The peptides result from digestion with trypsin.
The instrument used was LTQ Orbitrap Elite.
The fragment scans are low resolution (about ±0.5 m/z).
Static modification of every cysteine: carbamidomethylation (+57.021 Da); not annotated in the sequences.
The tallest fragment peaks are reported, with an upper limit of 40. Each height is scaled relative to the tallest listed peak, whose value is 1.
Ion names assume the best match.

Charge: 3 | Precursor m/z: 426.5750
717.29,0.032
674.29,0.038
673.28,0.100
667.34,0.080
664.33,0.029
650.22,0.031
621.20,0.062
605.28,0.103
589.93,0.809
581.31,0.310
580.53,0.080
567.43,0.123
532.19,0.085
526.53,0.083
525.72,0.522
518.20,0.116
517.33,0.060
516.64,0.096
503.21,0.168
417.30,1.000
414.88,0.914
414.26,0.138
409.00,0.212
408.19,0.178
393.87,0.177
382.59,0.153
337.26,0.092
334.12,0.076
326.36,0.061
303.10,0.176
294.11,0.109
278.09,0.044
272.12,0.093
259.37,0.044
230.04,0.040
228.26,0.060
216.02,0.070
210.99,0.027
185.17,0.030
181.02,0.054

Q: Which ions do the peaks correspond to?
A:
m/z 181.02: y1+
m/z 210.99: b2-NH3+
m/z 216.02: y3++
m/z 294.11: y2+
m/z 303.10: y5++
m/z 337.26: b6++
m/z 393.87: y10+++
m/z 414.26: y3-NH3+
m/z 518.20: y4+
m/z 525.72: y9++
m/z 589.93: y10++
m/z 605.28: y5+
m/z 673.28: b6+
m/z 674.29: b6+ 13C
m/z 717.29: y6-NH3+

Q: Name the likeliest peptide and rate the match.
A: VQR[+6.0201]PGESSHLR[+6.0201], probability 99%

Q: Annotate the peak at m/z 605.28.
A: It is y5+ at m/z 605.28: the last 5 residues (SSHLR), charge 1+.

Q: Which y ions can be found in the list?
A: y1, y2, y3, y4, y5, y9 and y10.